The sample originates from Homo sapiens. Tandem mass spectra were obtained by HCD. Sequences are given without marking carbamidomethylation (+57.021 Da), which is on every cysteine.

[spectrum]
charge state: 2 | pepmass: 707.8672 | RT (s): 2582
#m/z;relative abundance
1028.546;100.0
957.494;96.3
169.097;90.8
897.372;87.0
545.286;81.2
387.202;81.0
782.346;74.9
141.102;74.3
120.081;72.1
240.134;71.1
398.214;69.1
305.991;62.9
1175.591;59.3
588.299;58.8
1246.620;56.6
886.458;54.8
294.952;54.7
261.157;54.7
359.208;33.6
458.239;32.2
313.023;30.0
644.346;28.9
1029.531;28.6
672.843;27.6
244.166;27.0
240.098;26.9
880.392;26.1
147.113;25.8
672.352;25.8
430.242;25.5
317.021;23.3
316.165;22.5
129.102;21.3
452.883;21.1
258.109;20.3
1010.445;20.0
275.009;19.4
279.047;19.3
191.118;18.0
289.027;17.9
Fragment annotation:
147.11: y1 +K
261.16: y2 +N
398.21: y3 +H
545.29: y4 +F
644.35: y5 +V
886.46: y7 +NQ
957.49: y8 +A
1028.55: y9 +A
1175.59: y10 +F
588.30: y10^2+
1246.62: y11 +A
672.35: y12^2+ +P
169.10: b2 +AP
240.13: b3 +A
387.20: b4 +F
458.24: b5 +A
129.10: y1-H2O
141.10: a2
359.21: a4
430.24: a5
316.17: PAF internal
120.08: immonium F
Best hit: APAFAANQVFHNK (prob. 99%)
Modifications: none
Molecular formula: C65H95N19O17
Monoisotopic mass: 1413.7153 Da
Error: +3.2 ppm
Intensity explained: 67%
Cleavages seen: 11 of 12
Source protein: Nuclear protein MDM1 (MDM1, Q8TC05)